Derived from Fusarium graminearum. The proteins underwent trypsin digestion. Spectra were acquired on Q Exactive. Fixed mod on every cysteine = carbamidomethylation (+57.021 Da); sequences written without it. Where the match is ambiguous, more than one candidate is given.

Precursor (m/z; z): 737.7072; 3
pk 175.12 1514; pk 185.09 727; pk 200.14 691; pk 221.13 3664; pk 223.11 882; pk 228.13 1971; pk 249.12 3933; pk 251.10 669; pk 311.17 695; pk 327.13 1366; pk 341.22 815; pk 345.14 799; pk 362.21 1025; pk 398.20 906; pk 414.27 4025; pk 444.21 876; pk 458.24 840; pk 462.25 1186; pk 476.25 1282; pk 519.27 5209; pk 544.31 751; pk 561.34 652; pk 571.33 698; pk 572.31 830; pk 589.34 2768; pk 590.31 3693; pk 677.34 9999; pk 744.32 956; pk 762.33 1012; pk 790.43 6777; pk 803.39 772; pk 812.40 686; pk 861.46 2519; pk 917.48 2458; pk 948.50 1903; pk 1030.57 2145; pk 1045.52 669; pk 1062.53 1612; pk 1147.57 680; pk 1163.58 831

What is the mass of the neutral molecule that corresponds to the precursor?
Evaluating 3 × (m/z − 1.00728) gives 2210.100 Da.

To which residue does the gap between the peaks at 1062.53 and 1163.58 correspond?
The gap amounts to 101.05; the matching residue is threonine (T) at residue mass 101.05.

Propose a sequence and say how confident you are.
TFLNLPSSSTTNSALSAGGMVR
Reliability: 99%

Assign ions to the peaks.
175.12 y1 +R
462.25 y4 +GMV
519.27 y5 +G
590.31 y6 +A
677.34 y7 +S
790.43 y8 +L
861.46 y9 +A
948.50 y10 +S
1062.53 y11 +N
1163.58 y12 +T
249.12 b2 +TF
362.21 b3 +L
476.25 b4 +N
589.34 b5 +L
1045.52 y11-NH3
803.39 y17-NH3++
458.24 b4-H2O
571.33 b5-H2O
572.31 b5-NH3
221.13 a2
561.34 a5
185.09 int. PS
200.14 int. LN-CO
228.13 int. LN
341.22 int. LNL

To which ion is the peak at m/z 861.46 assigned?
m/z 861.46 corresponds to y9, i.e. the last 9 residues (ALSAGGMVR), charge 1+.